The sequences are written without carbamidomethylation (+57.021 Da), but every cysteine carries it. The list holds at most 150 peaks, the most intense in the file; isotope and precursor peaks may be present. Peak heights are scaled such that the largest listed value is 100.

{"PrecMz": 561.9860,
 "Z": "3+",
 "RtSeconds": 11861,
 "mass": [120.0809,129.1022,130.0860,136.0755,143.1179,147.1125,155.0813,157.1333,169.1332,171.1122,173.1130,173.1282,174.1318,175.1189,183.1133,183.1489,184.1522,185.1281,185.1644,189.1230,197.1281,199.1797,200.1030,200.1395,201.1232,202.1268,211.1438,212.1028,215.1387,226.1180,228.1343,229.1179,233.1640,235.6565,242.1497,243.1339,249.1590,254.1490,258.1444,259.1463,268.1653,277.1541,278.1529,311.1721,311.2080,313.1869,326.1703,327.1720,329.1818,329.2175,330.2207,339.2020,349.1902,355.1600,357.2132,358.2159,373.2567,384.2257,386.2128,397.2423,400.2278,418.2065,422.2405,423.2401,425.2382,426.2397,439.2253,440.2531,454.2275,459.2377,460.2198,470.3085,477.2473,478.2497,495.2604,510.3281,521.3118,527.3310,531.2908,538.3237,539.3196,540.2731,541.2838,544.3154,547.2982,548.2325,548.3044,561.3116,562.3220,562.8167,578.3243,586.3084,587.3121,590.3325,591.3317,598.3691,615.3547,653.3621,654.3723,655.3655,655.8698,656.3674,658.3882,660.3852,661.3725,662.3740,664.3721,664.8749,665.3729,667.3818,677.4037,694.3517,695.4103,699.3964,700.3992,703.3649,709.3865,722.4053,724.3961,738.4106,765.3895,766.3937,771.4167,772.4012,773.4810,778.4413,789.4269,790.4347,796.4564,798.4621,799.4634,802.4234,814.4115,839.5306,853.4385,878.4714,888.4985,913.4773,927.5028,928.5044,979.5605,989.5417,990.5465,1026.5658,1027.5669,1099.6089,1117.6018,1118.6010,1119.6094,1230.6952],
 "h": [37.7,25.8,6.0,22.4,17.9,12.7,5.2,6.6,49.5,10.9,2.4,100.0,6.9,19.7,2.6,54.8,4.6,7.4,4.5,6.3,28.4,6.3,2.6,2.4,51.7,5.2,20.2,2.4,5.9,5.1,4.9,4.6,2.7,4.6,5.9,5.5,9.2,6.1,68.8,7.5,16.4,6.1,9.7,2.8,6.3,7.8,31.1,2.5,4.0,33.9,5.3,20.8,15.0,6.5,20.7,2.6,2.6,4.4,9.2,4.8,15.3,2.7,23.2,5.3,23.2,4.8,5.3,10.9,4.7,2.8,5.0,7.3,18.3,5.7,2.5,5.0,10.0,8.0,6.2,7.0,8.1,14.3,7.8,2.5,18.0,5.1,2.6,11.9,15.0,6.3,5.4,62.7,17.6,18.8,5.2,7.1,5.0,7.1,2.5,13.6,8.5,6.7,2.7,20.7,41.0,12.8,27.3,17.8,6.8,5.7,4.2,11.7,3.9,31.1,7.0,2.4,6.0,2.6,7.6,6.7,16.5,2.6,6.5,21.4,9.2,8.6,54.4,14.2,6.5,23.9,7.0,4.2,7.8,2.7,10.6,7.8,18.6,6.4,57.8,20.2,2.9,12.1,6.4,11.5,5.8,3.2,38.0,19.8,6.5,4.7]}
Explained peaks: y1 at 147.1125, y2 at 278.1529, y3 at 349.1902, y4 at 477.2473, y5 at 590.3325, y6 at 661.3725, y7 at 789.4269, y8 at 888.4985, y9 at 989.5417, y11 at 1117.6018, y12 at 1230.6952, y13^2+ at 664.3721, b2 at 201.1232, b3 at 258.1444, b4 at 357.2132, b8 at 695.4103, b9 at 796.4564, y1-18 at 129.1022, y1-17 at 130.0860, y4-18 at 459.2377, y4-17 at 460.2198, y7-17 at 772.4012, y13-18^2+ at 655.3655, b2-18 at 183.1133, b4-18 at 339.2020, b8-18 at 677.4037, b9-18 at 778.4413, a2 at 173.1282, a4 at 329.2175, int IGA at 242.1497, int GVP at 254.1490, int PIG at 268.1653, int TVQ-18 at 311.1721, int QAI at 313.1869, int TVQ at 329.1818, int AIQA at 384.2257, int PIGAT at 440.2531, int PIGATV at 539.3196, a2 isotope at 174.1318, b2 isotope at 202.1268, b3 isotope at 259.1463, a4 isotope at 330.2207, b4 isotope at 358.2159, y4 isotope at 478.2497, y5 isotope at 591.3317, y13-18^2+ isotope at 655.8698, y13-18^2+ 2nd isotope at 656.3674, y6 isotope at 662.3740, y13^2+ isotope at 664.8749, y13^2+ 2nd isotope at 665.3729, y7 isotope at 790.4347, y9 isotope at 990.5465, y11 isotope at 1118.6010, y11 2nd isotope at 1119.6094
Shortlist:
* SLGVPIGATVQAIQAMK	99%
Calculated mass: 1682.9389 Da
Mass error: -1.6 ppm
Matched intensity: 45%
Bonds covered: 14 of 16
Precursor neutral mass: 1682.936 Da
Order taken from the database: S1-L2, G7-A8

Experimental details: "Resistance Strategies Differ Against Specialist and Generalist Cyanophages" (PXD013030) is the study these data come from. Sample details: organism: Synechococcus; treatment: cyanophage infection. Digestion enzyme: trypsin. Instrument and fragmentation method: Q Exactive, HCD.